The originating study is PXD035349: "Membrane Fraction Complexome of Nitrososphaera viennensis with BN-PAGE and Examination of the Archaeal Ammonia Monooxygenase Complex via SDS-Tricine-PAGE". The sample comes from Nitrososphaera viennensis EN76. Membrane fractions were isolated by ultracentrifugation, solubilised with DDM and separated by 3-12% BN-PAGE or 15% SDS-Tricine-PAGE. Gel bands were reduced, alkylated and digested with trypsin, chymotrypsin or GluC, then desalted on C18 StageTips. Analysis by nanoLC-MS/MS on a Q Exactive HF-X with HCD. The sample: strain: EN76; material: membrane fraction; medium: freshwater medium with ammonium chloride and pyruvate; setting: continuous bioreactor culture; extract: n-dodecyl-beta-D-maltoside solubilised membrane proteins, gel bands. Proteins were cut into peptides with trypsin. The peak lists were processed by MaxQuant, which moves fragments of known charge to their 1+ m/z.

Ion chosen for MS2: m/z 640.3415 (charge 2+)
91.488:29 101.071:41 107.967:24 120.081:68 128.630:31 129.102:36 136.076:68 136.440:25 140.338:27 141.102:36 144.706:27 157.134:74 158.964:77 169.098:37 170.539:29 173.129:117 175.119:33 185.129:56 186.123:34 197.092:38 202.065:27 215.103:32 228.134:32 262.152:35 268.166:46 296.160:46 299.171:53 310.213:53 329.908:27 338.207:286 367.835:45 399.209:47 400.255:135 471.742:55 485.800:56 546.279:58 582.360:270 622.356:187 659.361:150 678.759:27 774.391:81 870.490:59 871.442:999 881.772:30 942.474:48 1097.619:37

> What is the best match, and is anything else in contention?
[Gln->pyro-Glu]-QLLAPDLFHSR
Assignment confidence: 0.99

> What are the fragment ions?
immonium Q at 101.071; immonium F at 120.081; AP-CO internal at 141.102; LA-CO internal at 157.134; AP internal at 169.098; y1 at 175.119; LA internal at 185.129; y2 at 262.152; a3 at 310.213; b3 at 338.207; y3 at 399.209; y8(2+) at 471.742; y4 at 546.279; y5 at 659.361; y6 at 774.391; y7 at 871.442; y8 at 942.474

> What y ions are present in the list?
y1, y2, y3, y4, y5, y6, y7 and y8.

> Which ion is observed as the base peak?
m/z 871.442 is y7: the last 7 residues (PDLFHSR), charge 1+.

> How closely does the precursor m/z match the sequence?
Compared with the calculated m/z (640.3433), the error amounts to -2.8 ppm.

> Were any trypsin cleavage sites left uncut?
The peptide contains none.